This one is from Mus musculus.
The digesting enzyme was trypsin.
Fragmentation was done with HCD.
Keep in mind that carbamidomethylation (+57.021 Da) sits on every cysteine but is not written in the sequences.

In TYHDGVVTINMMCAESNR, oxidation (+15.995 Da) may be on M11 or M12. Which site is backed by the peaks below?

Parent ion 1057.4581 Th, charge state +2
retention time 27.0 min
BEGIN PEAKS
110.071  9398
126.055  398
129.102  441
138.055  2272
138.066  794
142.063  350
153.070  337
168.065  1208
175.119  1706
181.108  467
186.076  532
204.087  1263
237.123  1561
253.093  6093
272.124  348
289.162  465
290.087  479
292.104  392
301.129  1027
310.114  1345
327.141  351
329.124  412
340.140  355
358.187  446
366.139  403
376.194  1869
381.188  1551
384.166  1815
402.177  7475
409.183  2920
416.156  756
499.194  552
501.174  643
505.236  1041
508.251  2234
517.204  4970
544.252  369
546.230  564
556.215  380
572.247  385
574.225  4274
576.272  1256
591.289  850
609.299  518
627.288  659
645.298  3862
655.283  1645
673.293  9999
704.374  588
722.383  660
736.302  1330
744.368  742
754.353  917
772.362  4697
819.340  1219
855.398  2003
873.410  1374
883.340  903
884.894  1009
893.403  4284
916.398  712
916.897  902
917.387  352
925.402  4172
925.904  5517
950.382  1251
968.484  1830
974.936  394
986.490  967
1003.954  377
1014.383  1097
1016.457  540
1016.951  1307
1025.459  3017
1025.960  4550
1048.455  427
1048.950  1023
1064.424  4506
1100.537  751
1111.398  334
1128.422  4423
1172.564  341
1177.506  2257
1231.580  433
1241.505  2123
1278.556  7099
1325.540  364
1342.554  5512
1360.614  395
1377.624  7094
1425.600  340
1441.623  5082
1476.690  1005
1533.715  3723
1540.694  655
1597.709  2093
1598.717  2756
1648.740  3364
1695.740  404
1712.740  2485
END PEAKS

M12 is the modified position, so the peptide reads TYHDGVVTINMM[+15.9949]CAESNR. A modification at M12 accounts for y7 at 883.340 and b11 at 1231.580, whereas one at M11 does not.

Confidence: 0.99
Identified fragments:
Imm-H 110.07
y1 175.12
a2 237.12
internal HD 253.09
internal DGV 272.12
y2 289.16
internal YH 301.13
internal HDG 310.11
y3-H2O 358.19
y3 376.19
b3-H2O 384.17
b3 402.18
internal HDGV 409.18
internal YHD 416.16
b4-H2O 499.19
y4 505.24
b4 517.20
a5 546.23
b5-H2O 556.22
b5 574.23
y5 576.27
a6 645.30
b6-H2O 655.28
b6 673.29
y6 736.30
a7 744.37
b7-H2O 754.35
b7 772.36
y7-CH4SO 819.34
b8-H2O 855.40
b8 873.41
y7 883.34
y16-CH4SO²⁺ 893.40
y16-H2O²⁺ 916.40
y16-NH3²⁺ 916.90
y16²⁺ 925.40
y16²⁺ isotope 925.90
y8-CH4SO 950.38
b9-H2O 968.48
b9 986.49
y8 1014.38
parent-CH4SO²⁺ 1025.46
parent-CH4SO²⁺ isotope 1025.96
parent-H2O²⁺ 1048.46
parent-NH3²⁺ 1048.95
y9-CH4SO 1064.42
b10 1100.54
y9-NH3 1111.40
y9 1128.42
y10-CH4SO 1177.51
b11 1231.58
y10 1241.51
y11-CH4SO 1278.56
y11 1342.55
y12-CH4SO 1377.62
y12 1441.62
y13-CH4SO 1476.69
y14-CH4SO 1533.72
y13 1540.69
y14 1597.71
y14 isotope 1598.72
y15-CH4SO 1648.74
y15 1712.74